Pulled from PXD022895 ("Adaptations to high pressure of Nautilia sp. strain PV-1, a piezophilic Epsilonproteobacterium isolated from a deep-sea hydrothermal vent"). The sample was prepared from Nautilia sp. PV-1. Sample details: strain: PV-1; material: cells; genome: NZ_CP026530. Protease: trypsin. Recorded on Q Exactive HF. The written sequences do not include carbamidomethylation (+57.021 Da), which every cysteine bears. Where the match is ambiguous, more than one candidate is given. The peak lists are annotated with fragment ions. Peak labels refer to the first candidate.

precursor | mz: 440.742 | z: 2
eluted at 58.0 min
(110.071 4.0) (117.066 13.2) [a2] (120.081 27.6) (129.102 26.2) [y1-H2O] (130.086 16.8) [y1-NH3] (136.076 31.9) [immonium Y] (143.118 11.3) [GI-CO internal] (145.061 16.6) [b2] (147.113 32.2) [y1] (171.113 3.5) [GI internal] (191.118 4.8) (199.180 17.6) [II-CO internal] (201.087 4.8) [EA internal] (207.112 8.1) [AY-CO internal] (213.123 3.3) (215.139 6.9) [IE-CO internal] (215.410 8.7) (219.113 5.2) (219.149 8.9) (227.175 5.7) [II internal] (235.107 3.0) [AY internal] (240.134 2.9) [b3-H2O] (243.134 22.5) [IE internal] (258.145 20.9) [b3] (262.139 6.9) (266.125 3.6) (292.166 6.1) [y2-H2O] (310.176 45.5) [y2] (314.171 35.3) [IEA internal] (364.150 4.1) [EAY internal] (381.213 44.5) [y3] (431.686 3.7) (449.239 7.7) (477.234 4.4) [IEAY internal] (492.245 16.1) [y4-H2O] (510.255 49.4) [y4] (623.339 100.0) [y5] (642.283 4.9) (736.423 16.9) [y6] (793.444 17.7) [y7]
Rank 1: SGIIEAYK
Match confidence: 0.99
Mods: none | Molecular formula: C40H65N9O13 | Bond coverage: 7 of 7 | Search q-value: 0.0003 | Protein: DNA gyrase subunit A (gyrA, B9L8W8) | Residues: 222-229 | Residues whose order the peaks leave open: none